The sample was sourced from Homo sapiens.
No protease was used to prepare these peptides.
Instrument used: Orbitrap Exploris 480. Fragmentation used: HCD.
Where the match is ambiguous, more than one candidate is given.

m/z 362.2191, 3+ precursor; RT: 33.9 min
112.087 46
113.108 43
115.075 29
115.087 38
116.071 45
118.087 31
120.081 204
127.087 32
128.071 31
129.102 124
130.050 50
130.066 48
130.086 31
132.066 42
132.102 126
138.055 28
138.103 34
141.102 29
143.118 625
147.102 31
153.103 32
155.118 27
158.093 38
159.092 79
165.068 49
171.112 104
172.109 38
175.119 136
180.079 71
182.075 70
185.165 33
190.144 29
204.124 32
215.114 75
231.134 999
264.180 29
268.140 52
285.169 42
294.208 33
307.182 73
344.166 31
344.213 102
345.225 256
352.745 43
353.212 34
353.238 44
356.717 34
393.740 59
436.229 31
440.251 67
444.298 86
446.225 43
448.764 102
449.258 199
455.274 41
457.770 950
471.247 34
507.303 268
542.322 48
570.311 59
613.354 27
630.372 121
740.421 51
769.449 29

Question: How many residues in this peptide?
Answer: The peptide is 9 residues long.

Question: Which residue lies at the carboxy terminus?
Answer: That is arginine (R).

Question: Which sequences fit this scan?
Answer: AVQRWVIGR (prob. 99%)

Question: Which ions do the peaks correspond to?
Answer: 112.09 = immonium R-NH3; 143.12 = a(2); 153.10 = b(2)-H2O; 158.09 = y(1)-NH3; 159.09 = immonium W; 171.11 = b(2); 175.12 = y(1); 215.11 = y(2)-NH3; 285.17 = internal QR; 345.23 = y(3); 393.74 = y(6)^2; 444.30 = y(4); 449.26 = y(7)-NH3^2; 455.27 = b(4); 457.77 = y(7)^2; 471.25 = internal QRW; 507.30 = y(8)^2; 570.31 = internal VQRW; 630.37 = y(5); 740.42 = b(6); 769.45 = y(6)-NH3

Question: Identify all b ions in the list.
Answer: b2, b4 and b6.